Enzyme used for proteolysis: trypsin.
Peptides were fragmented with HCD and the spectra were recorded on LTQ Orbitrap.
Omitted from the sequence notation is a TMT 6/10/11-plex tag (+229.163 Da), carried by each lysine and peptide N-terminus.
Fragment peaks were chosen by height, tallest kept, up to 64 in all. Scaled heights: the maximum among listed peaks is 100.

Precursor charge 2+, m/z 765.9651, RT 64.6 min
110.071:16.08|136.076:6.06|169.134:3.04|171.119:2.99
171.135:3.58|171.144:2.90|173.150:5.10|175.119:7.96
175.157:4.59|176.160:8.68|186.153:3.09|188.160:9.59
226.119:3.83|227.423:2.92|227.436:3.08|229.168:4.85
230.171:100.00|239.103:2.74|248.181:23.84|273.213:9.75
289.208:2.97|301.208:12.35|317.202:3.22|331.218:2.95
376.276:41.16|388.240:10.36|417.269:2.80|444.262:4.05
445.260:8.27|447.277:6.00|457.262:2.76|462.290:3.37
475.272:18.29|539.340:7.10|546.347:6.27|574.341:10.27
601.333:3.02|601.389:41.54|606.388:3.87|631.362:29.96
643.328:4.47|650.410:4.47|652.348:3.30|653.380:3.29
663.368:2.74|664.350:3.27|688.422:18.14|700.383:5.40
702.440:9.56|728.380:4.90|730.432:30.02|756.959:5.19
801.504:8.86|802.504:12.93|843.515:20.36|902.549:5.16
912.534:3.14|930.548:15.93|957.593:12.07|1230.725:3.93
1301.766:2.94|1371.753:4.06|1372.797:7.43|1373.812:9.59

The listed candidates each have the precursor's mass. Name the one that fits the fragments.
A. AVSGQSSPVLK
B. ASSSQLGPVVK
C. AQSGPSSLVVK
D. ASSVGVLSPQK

ASSVGVLSPQK, labeled D. b and y ions matched in the spectrum: 3 for A, 5 for B, 3 for C and 14 for D.

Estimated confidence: confident
Fragment annotation:
376.28  y1
601.39  y3
688.42  y4
801.50  y5
957.59  y7
1230.73  y10
301.21  b1
388.24  b2
475.27  b3
574.34  b4
631.36  b5
730.43  b6
843.52  b7
930.55  b8
457.26  b3-H2O
912.53  b8-H2O
273.21  a1
447.28  a3
546.35  a4
702.44  a6
902.55  a8
756.96  precursor-H2O++
226.12  int(PQ)
230.17  intact tag